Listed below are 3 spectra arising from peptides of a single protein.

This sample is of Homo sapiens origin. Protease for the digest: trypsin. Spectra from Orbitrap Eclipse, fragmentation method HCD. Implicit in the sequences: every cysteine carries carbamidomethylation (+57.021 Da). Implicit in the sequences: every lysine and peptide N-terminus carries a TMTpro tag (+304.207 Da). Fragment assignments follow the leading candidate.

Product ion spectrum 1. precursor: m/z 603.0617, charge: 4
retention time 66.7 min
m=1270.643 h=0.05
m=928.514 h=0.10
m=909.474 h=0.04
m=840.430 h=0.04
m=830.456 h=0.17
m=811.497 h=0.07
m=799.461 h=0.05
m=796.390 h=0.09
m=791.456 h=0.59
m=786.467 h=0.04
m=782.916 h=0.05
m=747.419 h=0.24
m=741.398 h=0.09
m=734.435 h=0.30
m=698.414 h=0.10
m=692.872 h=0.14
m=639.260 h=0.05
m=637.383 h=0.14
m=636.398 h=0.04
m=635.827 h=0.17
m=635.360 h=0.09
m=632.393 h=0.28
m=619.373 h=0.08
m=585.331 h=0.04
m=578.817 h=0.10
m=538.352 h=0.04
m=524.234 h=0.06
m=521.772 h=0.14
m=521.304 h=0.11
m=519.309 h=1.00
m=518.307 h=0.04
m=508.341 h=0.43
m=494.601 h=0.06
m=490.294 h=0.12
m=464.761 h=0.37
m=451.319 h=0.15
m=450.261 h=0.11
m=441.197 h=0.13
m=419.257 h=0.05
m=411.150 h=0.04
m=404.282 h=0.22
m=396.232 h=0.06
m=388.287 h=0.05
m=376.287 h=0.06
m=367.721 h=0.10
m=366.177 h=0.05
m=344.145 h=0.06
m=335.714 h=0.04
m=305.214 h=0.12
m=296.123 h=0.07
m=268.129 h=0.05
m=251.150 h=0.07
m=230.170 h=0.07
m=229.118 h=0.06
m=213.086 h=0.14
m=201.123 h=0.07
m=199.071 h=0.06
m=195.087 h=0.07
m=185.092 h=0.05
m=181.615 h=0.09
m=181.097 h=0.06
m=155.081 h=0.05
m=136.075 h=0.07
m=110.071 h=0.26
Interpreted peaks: 110.071: Imm-H, 155.081: int. GP, 185.092: int. PD-CO, 195.087: int. HG, 201.123: int. DI-CO, 213.086: int. PD, 229.118: int. DI, 251.150: int. IH, 305.214: intact tag, 344.145: int. DID, 366.177: int. DIH, 367.721: y4 2+, 376.287: a1, 396.232: y5 2+, 404.282: b1, 441.197: int. PDID, 451.319: y1, 464.761: y6 2+, 494.601: y11 3+, 508.341: y2, 519.309: b2, 521.304: y7 2+, 578.817: y8 2+, 619.373: y3-H2O, 632.393: b3, 635.360: y9 2+, 637.383: y3, 692.872: y10 2+, 734.435: y4, 741.398: y11 2+, 747.419: b4, 782.916: y12-H3PO4 2+, 791.456: y5, 830.456: b5-H3PO4, 840.430: y13-H3PO4 2+, 928.514: y6, 1270.643: b9-H3PO4
Assignment: VDIDT(+79.97)PDIDIHGPEGK
Est. probability: 99%

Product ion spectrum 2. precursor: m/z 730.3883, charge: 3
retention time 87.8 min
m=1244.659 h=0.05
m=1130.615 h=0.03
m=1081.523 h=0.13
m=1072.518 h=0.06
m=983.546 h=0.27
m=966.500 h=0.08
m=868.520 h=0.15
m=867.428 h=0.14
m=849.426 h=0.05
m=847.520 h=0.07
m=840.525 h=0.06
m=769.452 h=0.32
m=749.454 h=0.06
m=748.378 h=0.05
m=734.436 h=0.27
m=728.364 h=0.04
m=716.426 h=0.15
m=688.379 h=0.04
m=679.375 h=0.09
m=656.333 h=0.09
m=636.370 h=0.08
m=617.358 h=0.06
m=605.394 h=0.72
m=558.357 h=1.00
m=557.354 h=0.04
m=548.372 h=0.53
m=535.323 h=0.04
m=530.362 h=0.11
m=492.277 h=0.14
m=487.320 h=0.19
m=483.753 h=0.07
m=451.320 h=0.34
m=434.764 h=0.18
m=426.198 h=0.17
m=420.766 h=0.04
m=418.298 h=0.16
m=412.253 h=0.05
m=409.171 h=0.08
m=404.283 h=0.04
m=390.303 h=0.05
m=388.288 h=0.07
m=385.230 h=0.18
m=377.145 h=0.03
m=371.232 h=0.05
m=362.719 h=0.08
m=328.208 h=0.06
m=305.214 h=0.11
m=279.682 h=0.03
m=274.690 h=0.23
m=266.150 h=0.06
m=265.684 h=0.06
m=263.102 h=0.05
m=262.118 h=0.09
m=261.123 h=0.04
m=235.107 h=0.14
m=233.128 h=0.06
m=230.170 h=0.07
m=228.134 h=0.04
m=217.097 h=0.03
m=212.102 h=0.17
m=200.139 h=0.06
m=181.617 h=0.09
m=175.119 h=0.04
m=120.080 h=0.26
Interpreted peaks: 120.080: Imm-F, 200.139: int. NL-CO, 212.102: int. PN, 228.134: int. NL, 235.107: int. DF-CO, 262.118: int. FN, 263.102: int. DF, 274.690: y2 2+, 305.214: intact tag, 377.145: int. DFN, 390.303: a1, 418.298: b1, 426.198: int. PNVD, 451.320: y1, 487.320: b2-H3PO4, 530.362: y2-H2O, 548.372: y2, 558.357: b3-H3PO4, 605.394: y3, 656.333: b3, 716.426: y4-H2O, 734.436: y4, 769.452: b5-H3PO4, 847.520: y5, 849.426: b5-H2O, 867.428: b5, 868.520: b6-H3PO4, 966.500: b6, 983.546: b7-H3PO4, 1081.523: b7, 1130.615: b8-H3PO4, 1244.659: b9-H3PO4
Assignment: IS(+79.97)APNVDFNLEGPK
Est. probability: 99%

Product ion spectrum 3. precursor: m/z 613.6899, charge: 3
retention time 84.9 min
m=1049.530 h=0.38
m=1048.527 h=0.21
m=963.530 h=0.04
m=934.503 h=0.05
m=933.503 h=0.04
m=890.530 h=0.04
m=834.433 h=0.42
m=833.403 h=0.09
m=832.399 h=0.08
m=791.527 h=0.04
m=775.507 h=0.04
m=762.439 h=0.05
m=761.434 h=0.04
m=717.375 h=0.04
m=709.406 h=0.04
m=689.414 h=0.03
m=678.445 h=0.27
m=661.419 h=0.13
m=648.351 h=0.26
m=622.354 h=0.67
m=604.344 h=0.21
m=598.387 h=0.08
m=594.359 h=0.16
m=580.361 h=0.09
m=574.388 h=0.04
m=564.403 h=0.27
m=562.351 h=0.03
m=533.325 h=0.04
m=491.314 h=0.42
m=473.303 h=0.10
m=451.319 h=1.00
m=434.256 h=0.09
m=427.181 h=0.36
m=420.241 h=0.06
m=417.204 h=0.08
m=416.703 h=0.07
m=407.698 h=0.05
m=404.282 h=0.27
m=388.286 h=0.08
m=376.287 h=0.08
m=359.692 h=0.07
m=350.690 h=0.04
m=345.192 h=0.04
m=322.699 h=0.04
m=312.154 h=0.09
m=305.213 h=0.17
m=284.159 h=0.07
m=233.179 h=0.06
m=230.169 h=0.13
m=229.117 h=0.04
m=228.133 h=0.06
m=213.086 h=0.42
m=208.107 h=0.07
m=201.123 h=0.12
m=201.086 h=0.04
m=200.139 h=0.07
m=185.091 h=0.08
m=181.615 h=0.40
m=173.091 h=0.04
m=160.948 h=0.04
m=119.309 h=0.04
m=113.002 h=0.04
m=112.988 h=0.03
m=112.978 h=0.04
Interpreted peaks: 185.091: int. PD-CO, 200.139: int. LN-CO, 201.123: int. DL-CO, 213.086: int. PD, 228.133: int. LN, 229.117: int. DL, 305.213: intact tag, 312.154: int. PDV, 376.287: a1, 404.282: b1, 427.181: int. PDVD, 451.319: y1, 473.303: b2-H2O, 491.314: b2, 564.403: y2, 594.359: a3, 604.344: b3-H2O, 622.354: b3, 661.419: y3-NH3, 678.445: y3, 791.527: y4, 834.433: b5, 933.503: b6, 934.503: b6 isotope, 1048.527: b7
Assignment: VSMPDVDLNLK
Est. probability: 99%

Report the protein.
Neuroblast differentiation-associated protein AHNAK (AHNAK, Q09666).